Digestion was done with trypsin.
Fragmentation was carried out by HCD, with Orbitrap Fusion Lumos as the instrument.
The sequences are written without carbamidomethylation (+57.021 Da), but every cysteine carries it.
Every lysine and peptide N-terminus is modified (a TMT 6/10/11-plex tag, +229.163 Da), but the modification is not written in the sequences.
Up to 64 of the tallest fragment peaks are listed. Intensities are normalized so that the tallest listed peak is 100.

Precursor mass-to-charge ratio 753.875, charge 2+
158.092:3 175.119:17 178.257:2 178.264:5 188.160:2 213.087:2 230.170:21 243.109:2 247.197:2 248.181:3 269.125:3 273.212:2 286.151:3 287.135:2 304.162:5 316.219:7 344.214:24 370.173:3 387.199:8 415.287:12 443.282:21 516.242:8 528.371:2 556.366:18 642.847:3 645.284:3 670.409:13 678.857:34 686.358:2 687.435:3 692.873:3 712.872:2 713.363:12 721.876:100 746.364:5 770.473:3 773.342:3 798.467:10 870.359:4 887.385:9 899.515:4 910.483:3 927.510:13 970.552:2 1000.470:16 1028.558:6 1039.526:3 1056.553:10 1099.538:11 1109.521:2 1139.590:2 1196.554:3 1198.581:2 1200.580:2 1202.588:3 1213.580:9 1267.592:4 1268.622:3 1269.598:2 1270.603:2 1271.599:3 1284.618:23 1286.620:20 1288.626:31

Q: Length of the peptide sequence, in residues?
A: Residues: 10.

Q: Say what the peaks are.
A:
y(1)-NH3	158.092
y(1)	175.119
whole tag	230.170
y(2)-H2O	286.151
y(2)-NH3	287.135
y(2)	304.162
a(1)	316.219
b(1)	344.214
y(3)-CH4SO	387.199
a(2)	415.287
b(2)	443.282
y(4)-CH4SO	516.242
a(3)	528.371
b(3)	556.366
y(5)-CH4SO	645.284
b(4)	670.409
p-CH4SO++	721.876
a(5)	770.473
y(6)-CH4SO	773.342
b(5)	798.467
y(7)-CH4SO	887.385
a(6)	899.515
b(6)-NH3	910.483
b(6)	927.510
y(8)-CH4SO	1000.470
a(7)	1028.558
b(7)-NH3	1039.526
b(7)	1056.553
y(9)-CH4SO	1099.538
b(8)-CH4SO	1139.590

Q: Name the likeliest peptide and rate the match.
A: NVLNQEEM[+15.9949]ER
P(correct): 99%

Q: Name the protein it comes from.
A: Caspase-1 (H671_4g12475, A0A061I2S9), residues 202 to 211 (not unique: other genes encoding it, 2).

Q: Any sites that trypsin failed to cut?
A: There are none.